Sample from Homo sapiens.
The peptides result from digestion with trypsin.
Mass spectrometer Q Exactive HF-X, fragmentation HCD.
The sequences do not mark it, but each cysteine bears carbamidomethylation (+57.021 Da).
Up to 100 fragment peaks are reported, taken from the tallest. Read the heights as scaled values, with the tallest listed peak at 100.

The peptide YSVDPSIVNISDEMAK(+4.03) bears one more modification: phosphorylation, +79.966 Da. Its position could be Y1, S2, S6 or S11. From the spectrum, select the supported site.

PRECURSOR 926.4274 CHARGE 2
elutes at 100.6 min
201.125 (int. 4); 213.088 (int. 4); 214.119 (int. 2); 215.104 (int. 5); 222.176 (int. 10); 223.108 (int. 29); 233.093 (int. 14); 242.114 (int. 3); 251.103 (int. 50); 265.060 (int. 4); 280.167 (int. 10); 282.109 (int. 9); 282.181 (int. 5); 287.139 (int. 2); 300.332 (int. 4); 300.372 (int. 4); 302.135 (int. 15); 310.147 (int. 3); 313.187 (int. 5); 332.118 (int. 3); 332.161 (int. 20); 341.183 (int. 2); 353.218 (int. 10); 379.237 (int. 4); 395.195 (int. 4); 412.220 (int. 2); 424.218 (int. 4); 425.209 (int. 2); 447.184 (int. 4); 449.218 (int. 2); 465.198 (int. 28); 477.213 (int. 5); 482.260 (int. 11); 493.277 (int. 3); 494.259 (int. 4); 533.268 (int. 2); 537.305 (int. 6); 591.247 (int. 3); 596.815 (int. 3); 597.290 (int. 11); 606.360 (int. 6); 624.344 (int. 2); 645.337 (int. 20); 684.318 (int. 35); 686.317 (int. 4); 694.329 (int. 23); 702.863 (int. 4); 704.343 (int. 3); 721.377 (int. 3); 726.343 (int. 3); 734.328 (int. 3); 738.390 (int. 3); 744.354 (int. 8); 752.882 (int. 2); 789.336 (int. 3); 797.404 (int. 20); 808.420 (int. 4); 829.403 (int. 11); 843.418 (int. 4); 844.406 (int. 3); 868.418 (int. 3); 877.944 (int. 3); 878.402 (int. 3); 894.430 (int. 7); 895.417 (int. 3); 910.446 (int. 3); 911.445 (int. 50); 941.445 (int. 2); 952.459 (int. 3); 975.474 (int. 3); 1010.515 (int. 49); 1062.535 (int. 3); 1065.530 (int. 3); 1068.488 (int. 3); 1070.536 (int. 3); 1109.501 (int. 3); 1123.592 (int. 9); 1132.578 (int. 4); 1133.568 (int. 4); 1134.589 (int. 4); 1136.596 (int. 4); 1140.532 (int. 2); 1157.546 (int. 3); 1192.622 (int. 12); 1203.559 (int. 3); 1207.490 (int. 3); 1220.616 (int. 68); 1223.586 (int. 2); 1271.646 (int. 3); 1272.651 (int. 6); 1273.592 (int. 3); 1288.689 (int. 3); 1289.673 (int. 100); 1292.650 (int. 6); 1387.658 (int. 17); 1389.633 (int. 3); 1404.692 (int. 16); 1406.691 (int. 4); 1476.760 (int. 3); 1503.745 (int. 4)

Ion evidence (b2 at 251.103, b4 at 465.198 and y12^2+ at 694.329) fits S6, not S2. Localization to S6 is in line with b2 at 251.103, b4 at 465.198 and y12^2+ at 694.329; localization to Y1 is not. The ion evidence from y6 at 684.318, y8 at 911.445 and y9 at 1010.515 matches a modified S6 and not a modification on S11. The site is S6: YSVDPS(+79.97)IVNISDEMAK(+4.03).

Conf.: 99%
Interpreted peaks:
201.125 internal IS
213.088 internal DP
214.119 internal VN
215.104 internal VD
222.176 y2
223.108 a2
233.093 b2-H2O
251.103 b2
265.060 internal PS(+79.97)
302.135 internal SVD
332.161 b3-H2O
353.218 y3
447.184 b4-H2O
465.198 b4
477.213 internal PS(+79.97)IV
482.260 y4
596.815 y11-H3PO4^2+
597.290 y5
645.337 y12-H3PO4^2+
684.318 y6
694.329 y12^2+
702.863 y13-H3PO4^2+
704.343 internal PS(+79.97)IVNI
744.354 b7-H3PO4
797.404 y7
843.418 b8-H3PO4
894.430 y8-NH3
911.445 y8
1010.515 y9
1070.536 b10-H3PO4
1123.592 y10
1192.622 y11-H3PO4
1289.673 y12-H3PO4
1387.658 y12
1404.692 y13-H3PO4
1503.745 y14-H3PO4